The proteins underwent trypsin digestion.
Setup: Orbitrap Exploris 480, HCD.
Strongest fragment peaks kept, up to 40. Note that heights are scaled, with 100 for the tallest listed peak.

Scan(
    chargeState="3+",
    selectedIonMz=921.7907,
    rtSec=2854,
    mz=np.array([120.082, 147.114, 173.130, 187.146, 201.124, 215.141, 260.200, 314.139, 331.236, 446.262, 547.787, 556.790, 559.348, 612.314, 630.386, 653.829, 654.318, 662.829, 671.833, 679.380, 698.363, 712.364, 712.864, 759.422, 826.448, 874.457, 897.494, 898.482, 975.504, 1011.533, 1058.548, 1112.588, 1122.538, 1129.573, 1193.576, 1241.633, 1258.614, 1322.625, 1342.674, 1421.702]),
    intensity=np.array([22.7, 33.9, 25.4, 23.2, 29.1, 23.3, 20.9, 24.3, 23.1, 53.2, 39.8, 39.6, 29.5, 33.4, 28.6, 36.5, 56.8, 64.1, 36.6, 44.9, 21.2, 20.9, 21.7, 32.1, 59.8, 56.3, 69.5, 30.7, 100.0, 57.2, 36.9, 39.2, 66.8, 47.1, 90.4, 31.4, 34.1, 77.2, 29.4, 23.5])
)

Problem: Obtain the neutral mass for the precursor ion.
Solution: First m/z − 1.00728, then × 3: 2762.350 Da.

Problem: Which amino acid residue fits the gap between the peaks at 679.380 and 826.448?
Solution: The gap equals 147.068 and corresponds to phenylalanine (F), which has a residue mass of 147.068.

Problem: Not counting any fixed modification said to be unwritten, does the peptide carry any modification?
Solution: Yes, it bears oxidation on M16.

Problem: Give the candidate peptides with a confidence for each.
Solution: TIVHDLFANTETVEAM(ox)TDEALDALK 99%

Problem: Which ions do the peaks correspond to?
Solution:
  147.114 y1
  260.200 y2
  331.236 y3
  446.262 y4
  559.348 y5
  630.386 y6
  759.422 y7
  874.457 y8
  975.504 y9
  1122.538 y10
  1193.576 y11
  1322.625 y12
  1421.702 y13
  215.141 b2
  679.380 b6
  826.448 b7
  897.494 b8
  1011.533 b9
  1112.588 b10
  556.790 b10^2+
  1241.633 b11
  1342.674 b12
  671.833 b12^2+
  1058.548 y10-CH4SO
  1129.573 y11-CH4SO
  547.787 b10-H2O^2+
  612.314 b11-H2O^2+
  662.829 b12-H2O^2+
  712.364 b13-H2O^2+
  712.864 b13-NH3^2+
  187.146 a2
  173.130 internal TV-CO
  201.124 internal TV
  120.082 imm. F

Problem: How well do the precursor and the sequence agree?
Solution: Calculated m/z 921.7846 implies an error of +6.6 ppm.

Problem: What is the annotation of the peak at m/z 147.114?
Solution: At m/z 147.114 the ion is y1, which denotes the last residue (K), charge 1+.

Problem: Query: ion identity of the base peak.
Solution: Peak m/z 975.504 -> y9: the last 9 residues (TDEALDALK), charge 1+.

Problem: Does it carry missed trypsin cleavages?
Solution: Zero.